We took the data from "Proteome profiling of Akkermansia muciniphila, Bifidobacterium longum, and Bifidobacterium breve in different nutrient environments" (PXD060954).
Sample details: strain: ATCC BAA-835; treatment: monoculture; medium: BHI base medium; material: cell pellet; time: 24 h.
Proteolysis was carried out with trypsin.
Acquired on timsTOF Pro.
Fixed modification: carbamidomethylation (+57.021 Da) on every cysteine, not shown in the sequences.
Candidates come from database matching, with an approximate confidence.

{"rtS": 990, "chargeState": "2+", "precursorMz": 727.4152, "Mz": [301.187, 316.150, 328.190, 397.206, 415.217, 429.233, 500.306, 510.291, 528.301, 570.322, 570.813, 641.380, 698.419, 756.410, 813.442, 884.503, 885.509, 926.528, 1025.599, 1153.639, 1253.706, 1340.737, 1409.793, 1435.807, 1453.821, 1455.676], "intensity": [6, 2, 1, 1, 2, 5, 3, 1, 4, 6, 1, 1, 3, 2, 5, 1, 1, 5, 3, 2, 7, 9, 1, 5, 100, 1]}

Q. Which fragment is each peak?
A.
m/z 301.187: y3 +PGK
m/z 570.322: y6 +PAT
m/z 698.419: y7 +K
m/z 813.442: y8 +D
m/z 926.528: y9 +L
m/z 1025.599: y10 +V
m/z 570.813: y11^2+ +D
m/z 1253.706: y12 +L
m/z 1340.737: y13 +S
m/z 429.233: b4
m/z 528.301: b5 +V
m/z 641.380: b6 +L
m/z 756.410: b7 +D
m/z 884.503: b8 +K
m/z 1153.639: b11 +PAT
m/z 510.291: b5-18
m/z 500.306: a5
m/z 1453.821: precursor
m/z 316.150: int. SLD
m/z 415.217: int. SLDV
m/z 885.509: b8 isotope

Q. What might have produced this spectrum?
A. ISLDVLDKPATPGK - 0.99

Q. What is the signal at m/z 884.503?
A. The peak at m/z 884.503 is assigned to b8, which represents the first 8 residues (ISLDVLDK), charge 1+.

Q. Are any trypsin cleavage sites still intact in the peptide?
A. None present.